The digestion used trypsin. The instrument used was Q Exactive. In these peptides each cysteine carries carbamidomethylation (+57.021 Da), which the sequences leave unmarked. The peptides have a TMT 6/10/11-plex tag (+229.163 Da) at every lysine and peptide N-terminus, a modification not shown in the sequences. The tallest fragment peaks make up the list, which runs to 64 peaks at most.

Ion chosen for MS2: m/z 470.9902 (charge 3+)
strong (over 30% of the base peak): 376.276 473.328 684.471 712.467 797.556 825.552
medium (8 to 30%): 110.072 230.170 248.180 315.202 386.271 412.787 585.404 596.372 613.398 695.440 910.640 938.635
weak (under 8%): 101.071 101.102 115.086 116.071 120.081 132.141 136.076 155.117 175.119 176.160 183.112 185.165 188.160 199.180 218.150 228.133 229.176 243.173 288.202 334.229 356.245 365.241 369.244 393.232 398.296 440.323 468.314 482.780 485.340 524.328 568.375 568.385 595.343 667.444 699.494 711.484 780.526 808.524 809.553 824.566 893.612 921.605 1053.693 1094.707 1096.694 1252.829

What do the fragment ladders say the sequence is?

The neutral mass calculated from the precursor m/z 470.9902 and charge 3+ is 1409.949 Da.

y fragments, read from the C-terminus, starting with one water and one proton (19.018):
y1 376.276: +357.258 = K(+229.16)
y2 473.328: +97.052 = P
y4 699.494: +226.166 = possibly L/I + L/I
From the final y ion to the full peptide (MH+): 711.46 = a gap, left open

Starting from a proton (1.007), the b series reads from the N-terminus:
b1 386.271: +385.264 = R with the terminal +229.16
b2 485.340: +99.069 = V
b3 613.398: +128.058 = Q
b4 712.467: +99.069 = V
b5 825.552: +113.085 = L/I
b6 938.635: +113.083 = L/I
From the last b ion up to MH+ less water: 454.31 = maybe K(+229.16) + P; order not shown

Peptide matched to the spectrum: RVQVILPK, computed mass 1409.949 Da. Telling L from I takes more than these masses.

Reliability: 99%
Fragment assignments: 101.071 Q immonium, 228.133 internal VQ, 230.170 tag ion, 243.173 b2²⁺, 376.276 y1, 386.271 b1, 468.314 b2-NH3, 473.328 y2, 485.340 b2, 585.404 a3, 596.372 b3-NH3, 613.398 b3, 684.471 a4, 695.440 b4-NH3, 699.494 y4, 712.467 b4, 797.556 a5, 808.524 b5-NH3, 825.552 b5, 910.640 a6, 921.605 b6-NH3, 938.635 b6